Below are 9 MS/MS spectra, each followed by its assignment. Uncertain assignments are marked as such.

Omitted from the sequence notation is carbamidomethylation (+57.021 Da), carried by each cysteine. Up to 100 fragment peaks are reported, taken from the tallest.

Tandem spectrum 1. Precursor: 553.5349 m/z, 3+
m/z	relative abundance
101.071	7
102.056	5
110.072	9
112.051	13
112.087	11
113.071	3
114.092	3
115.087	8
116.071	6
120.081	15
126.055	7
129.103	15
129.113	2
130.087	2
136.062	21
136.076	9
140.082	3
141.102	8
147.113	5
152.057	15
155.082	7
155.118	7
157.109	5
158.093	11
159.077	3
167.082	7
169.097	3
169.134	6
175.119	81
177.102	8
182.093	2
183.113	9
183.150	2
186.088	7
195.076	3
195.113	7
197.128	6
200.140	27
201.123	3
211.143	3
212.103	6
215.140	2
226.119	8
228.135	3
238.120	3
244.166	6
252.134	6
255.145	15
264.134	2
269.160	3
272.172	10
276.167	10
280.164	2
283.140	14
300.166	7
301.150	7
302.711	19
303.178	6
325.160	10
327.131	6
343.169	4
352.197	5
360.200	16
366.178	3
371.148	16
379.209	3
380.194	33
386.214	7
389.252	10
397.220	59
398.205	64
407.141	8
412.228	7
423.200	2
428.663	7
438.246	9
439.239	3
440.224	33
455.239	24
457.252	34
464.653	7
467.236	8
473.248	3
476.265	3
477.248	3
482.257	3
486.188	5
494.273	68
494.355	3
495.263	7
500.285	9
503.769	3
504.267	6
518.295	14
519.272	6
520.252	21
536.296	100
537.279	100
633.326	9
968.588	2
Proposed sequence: no peptide assigned

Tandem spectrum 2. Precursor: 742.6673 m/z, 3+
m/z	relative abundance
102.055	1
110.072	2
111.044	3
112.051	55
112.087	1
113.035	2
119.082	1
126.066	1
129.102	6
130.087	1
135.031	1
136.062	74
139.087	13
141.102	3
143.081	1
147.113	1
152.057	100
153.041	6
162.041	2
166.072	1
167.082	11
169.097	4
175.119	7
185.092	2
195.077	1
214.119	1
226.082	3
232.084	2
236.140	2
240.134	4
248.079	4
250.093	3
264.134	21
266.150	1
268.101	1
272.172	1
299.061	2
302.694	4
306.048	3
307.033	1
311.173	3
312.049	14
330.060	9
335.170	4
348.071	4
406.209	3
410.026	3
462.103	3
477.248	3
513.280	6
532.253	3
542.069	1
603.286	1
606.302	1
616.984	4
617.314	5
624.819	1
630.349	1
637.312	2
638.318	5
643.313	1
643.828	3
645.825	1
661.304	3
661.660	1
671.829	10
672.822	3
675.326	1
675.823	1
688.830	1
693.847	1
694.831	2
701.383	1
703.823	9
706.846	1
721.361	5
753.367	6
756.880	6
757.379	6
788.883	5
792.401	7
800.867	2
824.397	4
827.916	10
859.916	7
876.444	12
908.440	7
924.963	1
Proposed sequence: no confident match

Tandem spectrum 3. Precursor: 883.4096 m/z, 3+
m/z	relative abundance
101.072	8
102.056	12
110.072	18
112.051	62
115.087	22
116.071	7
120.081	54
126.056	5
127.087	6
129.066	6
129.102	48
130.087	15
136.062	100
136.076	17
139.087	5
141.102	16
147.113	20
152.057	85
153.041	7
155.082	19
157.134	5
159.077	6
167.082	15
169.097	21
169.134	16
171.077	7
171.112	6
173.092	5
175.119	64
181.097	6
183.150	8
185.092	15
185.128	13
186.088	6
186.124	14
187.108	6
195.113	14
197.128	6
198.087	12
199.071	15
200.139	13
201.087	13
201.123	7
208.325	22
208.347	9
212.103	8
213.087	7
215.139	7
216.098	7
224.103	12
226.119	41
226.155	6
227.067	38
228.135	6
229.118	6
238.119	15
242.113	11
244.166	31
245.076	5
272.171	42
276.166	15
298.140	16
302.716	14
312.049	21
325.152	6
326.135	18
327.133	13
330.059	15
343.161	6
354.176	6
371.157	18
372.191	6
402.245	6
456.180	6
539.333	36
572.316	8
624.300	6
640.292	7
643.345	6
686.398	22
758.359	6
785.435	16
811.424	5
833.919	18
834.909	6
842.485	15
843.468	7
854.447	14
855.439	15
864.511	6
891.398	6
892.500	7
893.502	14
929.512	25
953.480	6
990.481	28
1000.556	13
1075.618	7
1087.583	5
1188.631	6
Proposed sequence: none found

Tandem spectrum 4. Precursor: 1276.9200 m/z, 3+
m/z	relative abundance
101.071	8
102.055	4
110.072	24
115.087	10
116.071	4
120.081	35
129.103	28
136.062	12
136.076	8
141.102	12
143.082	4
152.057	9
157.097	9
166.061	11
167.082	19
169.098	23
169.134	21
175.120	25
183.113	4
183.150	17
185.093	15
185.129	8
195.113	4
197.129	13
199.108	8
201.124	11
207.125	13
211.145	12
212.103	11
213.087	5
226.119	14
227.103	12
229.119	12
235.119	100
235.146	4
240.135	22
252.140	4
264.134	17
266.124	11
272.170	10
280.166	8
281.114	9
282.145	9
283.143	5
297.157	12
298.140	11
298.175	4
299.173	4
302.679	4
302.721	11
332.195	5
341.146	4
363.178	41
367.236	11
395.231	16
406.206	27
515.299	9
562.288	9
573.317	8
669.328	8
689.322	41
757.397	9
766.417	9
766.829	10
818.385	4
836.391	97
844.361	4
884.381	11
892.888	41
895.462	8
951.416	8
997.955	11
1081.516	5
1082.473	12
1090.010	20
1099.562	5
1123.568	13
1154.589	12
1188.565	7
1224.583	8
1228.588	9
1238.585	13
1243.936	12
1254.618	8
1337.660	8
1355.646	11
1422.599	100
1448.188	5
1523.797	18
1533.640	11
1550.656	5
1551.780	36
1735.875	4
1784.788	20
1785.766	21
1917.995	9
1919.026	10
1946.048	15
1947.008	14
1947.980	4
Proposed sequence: none found

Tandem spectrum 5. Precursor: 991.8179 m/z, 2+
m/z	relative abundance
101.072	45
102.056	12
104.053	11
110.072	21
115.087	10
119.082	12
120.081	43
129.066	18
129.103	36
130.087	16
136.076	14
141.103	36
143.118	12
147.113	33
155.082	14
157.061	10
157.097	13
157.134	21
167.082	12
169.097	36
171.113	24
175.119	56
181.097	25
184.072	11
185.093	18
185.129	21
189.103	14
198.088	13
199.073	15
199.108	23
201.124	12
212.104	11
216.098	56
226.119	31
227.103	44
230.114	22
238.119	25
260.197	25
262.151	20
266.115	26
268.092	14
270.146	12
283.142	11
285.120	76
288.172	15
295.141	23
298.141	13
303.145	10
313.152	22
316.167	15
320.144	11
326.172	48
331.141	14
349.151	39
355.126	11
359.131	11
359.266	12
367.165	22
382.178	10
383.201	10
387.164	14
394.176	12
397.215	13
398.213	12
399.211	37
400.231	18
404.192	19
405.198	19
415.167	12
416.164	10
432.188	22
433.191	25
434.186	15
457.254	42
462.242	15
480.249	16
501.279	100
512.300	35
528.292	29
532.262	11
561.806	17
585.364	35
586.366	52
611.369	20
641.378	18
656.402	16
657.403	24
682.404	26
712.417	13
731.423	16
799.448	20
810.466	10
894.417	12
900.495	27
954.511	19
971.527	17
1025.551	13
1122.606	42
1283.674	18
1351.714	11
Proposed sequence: no peptide assigned

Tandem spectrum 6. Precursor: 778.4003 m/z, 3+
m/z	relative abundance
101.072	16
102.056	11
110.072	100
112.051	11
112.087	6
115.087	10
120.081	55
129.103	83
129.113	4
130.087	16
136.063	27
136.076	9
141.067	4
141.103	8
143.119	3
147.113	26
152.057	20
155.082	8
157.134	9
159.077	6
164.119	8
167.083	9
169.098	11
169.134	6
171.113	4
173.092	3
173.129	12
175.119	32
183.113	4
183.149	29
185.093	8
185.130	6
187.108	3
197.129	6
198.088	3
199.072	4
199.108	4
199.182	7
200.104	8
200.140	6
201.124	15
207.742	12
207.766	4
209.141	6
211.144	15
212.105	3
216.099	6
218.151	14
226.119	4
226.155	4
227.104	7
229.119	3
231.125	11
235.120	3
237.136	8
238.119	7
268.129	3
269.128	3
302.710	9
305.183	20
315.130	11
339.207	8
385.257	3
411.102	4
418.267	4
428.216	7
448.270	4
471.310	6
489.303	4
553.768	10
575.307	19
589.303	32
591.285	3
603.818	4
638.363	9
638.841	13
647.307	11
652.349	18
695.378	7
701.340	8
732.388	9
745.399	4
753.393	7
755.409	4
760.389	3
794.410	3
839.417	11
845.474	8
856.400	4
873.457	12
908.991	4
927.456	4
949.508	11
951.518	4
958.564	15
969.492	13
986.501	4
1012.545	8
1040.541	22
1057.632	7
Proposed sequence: unknown

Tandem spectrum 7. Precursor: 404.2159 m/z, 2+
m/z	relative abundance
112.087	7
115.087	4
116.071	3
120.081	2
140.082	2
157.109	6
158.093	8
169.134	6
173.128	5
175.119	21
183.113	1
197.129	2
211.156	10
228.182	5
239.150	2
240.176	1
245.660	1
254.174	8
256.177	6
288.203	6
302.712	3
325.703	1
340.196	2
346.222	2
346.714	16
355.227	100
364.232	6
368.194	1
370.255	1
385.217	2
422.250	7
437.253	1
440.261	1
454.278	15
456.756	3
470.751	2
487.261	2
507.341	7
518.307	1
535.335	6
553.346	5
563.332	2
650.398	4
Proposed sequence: no confident match

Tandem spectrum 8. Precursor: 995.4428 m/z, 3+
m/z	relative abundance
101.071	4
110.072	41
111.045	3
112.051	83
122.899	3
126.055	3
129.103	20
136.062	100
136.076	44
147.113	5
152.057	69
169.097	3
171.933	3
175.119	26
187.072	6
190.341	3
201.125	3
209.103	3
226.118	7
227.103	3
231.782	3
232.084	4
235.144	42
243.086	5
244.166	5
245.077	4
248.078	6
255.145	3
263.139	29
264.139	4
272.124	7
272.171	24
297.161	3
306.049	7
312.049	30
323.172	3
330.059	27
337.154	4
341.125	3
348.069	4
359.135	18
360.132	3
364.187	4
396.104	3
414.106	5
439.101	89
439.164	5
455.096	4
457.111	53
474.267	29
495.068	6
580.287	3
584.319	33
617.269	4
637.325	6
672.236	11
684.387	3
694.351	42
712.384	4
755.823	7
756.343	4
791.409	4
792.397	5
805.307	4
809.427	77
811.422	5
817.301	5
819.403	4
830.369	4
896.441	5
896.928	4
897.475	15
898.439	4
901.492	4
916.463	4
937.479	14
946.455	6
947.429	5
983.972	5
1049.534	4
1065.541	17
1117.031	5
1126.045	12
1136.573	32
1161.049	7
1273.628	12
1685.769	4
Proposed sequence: no peptide assigned

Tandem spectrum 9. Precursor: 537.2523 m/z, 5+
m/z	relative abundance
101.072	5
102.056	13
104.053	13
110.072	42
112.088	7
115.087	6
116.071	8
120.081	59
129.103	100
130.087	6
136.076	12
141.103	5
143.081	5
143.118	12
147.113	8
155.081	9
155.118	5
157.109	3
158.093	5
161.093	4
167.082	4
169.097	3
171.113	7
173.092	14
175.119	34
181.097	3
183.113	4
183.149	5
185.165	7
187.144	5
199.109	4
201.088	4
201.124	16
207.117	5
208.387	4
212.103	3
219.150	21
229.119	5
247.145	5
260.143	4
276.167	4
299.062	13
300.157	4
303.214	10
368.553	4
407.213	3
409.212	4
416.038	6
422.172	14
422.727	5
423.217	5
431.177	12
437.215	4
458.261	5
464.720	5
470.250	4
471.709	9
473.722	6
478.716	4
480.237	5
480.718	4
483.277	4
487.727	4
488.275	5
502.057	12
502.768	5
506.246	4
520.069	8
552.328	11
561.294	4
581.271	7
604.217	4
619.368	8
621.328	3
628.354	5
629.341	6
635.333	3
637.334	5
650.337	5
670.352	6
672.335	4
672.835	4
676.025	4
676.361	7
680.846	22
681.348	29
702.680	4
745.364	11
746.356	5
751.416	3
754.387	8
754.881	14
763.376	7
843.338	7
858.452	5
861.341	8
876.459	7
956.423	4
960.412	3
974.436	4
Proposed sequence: unassigned

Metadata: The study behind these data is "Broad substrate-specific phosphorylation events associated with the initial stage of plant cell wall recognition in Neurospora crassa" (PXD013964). Organism of origin: Neurospora crassa. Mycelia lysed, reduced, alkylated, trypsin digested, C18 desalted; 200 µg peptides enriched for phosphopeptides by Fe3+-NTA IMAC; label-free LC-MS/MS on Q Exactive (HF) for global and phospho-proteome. The sample was digested using trypsin.